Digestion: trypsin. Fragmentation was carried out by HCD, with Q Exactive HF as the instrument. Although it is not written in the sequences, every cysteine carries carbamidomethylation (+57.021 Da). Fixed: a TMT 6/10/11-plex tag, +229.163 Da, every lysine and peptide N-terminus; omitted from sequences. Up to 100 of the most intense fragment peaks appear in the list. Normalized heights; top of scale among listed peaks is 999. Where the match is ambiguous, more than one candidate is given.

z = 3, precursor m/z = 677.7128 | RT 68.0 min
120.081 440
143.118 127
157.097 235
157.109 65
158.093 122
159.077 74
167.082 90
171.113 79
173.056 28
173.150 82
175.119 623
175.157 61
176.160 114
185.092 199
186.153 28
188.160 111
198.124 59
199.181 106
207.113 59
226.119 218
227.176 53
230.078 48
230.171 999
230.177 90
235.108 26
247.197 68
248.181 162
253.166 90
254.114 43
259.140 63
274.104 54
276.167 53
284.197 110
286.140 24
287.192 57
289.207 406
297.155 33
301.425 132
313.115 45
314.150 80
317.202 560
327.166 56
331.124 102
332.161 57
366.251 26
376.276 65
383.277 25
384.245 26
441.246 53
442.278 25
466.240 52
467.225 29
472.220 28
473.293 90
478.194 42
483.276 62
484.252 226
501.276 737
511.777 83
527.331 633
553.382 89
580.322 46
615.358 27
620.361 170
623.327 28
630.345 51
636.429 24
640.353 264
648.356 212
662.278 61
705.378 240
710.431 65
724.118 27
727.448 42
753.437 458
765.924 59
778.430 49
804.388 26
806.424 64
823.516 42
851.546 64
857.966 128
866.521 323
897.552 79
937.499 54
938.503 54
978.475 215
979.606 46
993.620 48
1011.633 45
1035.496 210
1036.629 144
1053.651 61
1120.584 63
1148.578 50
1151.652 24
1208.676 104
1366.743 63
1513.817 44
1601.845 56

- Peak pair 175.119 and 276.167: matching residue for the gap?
  Gap: 101.048 | Match: threonine (T) | Residue mass: 101.048

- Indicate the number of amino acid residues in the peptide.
  17 residues long.

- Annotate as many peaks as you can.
  y1 +R 175.12 | y2 +T 276.17 | y4 +PQ 501.28 | y7++ +LLR 442.28 | y9 +GL 1053.65 | y9++ 527.33 | y16++ 857.97 | b1 +S 317.20 | b4 +PSF 648.36 | b5 +G 705.38 | b6 +T 806.42 | b8 +GD 978.48 | b9 +G 1035.50 | b10 +L 1148.58 | b13++ +LLR 765.92 | y1-H2O 157.11 | y1-NH3 158.09 | y2-NH3 259.14 | y4-NH3 484.25 | y5-NH3 640.35 | y6-NH3 753.44 | y7-NH3 866.52 | y8-NH3 979.61 | y9-NH3 1036.63 | y10-NH3 1151.65 | y11-NH3 1208.68 | y13-NH3 1366.74 | b3-H2O 483.28 | b4-H2O 630.35 | b13-NH3 1513.82 | a1 289.21 | a3 473.29 | a4 620.36 | a6 778.43 | a10 1120.58 | int. GL-CO 143.12 | int. PS-CO 157.10 | int. GT 159.08 | int. PS-H2O 167.08 | int. GL 171.11 | int. GD 173.06 | int. PS 185.09 | int. PQ-CO 198.12 | int. LL-CO 199.18 | int. SF-CO 207.11 | int. PQ 226.12 | int. LL 227.18 | int. GDG 230.08 | int. SF 235.11 | int. TGD 274.10 | int. GLL 284.20 | int. DGL 286.14 | int. PSF-H2O 314.15 | int. PQT 327.17 | int. GTGD 331.12 | int. PSF 332.16 | int. LLR 383.28 | F immonium 120.08 | intact tag 230.17

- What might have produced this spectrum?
  SPSFGTGDGLLLRPQTR
P(correct): 0.99
Other possibilities: none close

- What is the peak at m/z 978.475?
  Peak at m/z 978.475, assigned b8: the first 8 residues (SPSFGTGD), charge 1+.

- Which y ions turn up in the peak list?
  y1, y2, y4, y7, y9 and y16.